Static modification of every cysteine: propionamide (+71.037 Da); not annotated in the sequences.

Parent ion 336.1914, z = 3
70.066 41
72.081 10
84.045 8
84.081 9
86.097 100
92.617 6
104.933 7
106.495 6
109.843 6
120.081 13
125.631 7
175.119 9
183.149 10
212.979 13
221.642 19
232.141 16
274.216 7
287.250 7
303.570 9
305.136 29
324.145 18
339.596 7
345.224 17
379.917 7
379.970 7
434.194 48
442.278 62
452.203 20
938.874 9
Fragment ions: [(70.066, "imm(P)"), (84.045, "imm(Q-NH3)"), (86.097, "imm(L/I)"), (175.119, "y1+"), (221.642, "y4++"), (232.141, "y2+"), (324.145, "b2+"), (345.224, "y3+"), (434.194, "b3-H2O+"), (442.278, "y4+"), (452.203, "b3+")]
Putative peptide: HWQLPLGR, 0.99
Formula: C47H71N15O10
Calculated mass: 1005.5508 Da
Error: +1.5 ppm
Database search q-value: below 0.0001
Observed mass: 1005.552 Da
Order taken from the database: H1-W2

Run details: The sample derives from Bos taurus. The sample: strain: German Holstein; material: kidney cortex and medulla; medium: total mixed ration, 15% crude protein. Proteolytic enzyme: trypsin. Note that the instrument was Q Exactive HF.